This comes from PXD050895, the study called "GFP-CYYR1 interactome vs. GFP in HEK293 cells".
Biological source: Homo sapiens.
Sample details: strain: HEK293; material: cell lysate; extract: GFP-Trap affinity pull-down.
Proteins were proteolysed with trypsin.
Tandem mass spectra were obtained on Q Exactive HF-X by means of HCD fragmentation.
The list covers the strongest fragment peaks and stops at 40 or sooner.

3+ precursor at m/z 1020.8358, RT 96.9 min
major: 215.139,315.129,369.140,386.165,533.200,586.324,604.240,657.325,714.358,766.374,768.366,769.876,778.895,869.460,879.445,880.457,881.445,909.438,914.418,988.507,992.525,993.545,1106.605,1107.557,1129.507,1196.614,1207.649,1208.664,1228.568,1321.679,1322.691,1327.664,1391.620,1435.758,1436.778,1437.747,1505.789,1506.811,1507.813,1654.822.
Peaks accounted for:
- 657.325: y5
- 914.418: y8 +AAD
- 1129.507: y10 +NT
- 1228.568: y11 +V
- 1391.620: y12 +Y
- 1196.614: b10
- 1327.664: b11 +M
- 778.895: b13(2+) +QT
- 769.876: b13-18(2+)
Top candidate: IVNLREIQDDMQTLYVNTAADSFEFK - probable
Modified residues: none
Intensity explained: 20%
Taxon: Homo sapiens
Neutral mass: 3059.486 Da
Probably mixed in: ANEAM[Oxidation]AIDTLLISDELFR/2 at m/z 1019.51, with b3 315.129, b4 386.165, b5 533.200, y7 879.445